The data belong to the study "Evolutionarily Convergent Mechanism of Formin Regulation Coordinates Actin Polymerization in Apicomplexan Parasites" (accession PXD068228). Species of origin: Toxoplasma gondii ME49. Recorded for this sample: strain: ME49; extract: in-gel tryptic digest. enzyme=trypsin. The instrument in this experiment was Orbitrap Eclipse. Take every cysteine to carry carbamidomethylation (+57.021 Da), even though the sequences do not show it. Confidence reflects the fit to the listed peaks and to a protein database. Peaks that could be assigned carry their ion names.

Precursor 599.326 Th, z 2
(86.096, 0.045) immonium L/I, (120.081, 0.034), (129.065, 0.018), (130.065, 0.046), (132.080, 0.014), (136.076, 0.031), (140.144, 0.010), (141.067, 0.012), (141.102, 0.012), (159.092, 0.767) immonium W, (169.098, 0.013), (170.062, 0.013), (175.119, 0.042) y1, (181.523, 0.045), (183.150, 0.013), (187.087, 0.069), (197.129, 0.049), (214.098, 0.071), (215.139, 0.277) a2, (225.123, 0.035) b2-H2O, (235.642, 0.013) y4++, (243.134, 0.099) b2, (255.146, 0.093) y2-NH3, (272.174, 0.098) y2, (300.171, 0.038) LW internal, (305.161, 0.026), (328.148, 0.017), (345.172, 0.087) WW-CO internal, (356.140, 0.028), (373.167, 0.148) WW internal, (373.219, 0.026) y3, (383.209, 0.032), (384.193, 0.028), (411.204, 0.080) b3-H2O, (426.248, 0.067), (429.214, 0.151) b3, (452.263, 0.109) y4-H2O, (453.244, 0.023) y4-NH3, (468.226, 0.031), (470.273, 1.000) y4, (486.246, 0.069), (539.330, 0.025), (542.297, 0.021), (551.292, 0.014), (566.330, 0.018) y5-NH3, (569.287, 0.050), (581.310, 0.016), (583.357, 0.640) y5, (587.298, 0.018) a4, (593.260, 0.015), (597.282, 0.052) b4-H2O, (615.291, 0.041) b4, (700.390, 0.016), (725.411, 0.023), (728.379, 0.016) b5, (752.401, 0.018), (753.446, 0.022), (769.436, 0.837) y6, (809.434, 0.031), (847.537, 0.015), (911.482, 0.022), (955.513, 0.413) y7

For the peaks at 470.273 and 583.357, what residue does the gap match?
Measured gap 113.084 versus residue mass 113.084: a match to leucine or isoleucine (L/I).

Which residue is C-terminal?
Arginine, written R.

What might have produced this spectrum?
ELWWLPTPR (0.99)